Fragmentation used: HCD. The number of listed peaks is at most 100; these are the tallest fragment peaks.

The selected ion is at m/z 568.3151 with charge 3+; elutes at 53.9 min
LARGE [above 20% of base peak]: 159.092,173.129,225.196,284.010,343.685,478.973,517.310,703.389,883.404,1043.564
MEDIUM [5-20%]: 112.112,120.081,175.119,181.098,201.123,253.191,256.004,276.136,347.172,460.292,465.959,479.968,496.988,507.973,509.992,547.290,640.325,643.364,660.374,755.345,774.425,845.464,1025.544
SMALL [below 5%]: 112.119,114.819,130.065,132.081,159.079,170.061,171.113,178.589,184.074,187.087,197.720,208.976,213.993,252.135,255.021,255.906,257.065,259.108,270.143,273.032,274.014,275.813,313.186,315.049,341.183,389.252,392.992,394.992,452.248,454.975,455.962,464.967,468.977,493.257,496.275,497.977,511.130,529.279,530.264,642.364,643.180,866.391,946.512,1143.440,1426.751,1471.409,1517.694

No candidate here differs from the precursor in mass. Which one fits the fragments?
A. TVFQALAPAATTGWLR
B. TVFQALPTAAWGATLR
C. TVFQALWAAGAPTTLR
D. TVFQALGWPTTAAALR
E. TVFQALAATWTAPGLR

Answer: B

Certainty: 0.99
Fragment matches: 120.081 [imm. F] | 159.092 [imm. W] | 173.129 [a2] | 175.119 [y1] | 201.123 [b2] | 252.135 [internal-PTA-18] | 270.143 [internal-PTA] | 276.136 [internal-FQ] | 313.186 [internal-QAL] | 341.183 [internal-PTAA] | 343.685 [y6-17^2+] | 347.172 [internal-FQA] | 389.252 [y3] | 460.292 [y4] | 517.310 [y5] | 529.279 [b5-18] | 530.264 [b5-17] | 547.290 [b5] | 642.364 [b6-18] | 660.374 [b6] | 703.389 [y6] | 774.425 [y7] | 845.464 [y8] | 946.512 [y9] | 1043.564 [y10]